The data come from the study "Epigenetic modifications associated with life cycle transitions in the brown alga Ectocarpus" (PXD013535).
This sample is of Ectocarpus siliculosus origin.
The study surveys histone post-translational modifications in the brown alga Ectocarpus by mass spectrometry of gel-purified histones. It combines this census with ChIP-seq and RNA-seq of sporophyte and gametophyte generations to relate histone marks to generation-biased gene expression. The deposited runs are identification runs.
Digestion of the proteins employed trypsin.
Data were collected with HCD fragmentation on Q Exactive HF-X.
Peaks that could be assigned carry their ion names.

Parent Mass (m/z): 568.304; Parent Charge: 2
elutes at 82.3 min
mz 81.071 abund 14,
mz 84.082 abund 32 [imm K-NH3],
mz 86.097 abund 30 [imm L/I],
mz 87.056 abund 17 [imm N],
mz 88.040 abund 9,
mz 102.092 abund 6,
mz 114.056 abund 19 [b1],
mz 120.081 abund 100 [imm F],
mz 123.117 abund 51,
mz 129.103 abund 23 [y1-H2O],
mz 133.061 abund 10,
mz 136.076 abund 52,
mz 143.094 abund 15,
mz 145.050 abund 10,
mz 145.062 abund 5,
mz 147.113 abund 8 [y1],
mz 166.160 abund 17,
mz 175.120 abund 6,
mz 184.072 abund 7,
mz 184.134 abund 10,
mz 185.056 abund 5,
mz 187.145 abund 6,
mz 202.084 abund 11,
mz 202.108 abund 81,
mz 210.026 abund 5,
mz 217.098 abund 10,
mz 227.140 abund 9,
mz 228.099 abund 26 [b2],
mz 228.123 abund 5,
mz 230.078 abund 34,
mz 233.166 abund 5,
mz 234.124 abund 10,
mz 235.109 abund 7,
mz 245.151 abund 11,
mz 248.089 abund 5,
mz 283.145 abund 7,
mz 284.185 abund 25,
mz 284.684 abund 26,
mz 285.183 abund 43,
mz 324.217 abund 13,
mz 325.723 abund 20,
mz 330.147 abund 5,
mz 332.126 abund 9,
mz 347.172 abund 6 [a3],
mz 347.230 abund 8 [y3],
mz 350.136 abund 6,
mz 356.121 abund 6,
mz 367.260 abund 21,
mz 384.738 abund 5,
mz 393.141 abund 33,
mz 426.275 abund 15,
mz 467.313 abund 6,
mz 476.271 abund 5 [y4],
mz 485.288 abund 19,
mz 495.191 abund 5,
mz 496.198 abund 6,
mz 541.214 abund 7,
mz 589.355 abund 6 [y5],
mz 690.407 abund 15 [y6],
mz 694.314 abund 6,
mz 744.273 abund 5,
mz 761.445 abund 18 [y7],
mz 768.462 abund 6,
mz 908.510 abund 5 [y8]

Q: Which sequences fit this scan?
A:
  [Acetyl]-ANFATLESLK (0.99)

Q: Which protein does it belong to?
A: Uncharacterized protein (Esi_0211_0012, D7FR68), residues 2 to 11.

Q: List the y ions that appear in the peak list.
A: y1, y3, y4, y5, y6, y7 and y8.

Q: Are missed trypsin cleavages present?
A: No site was missed.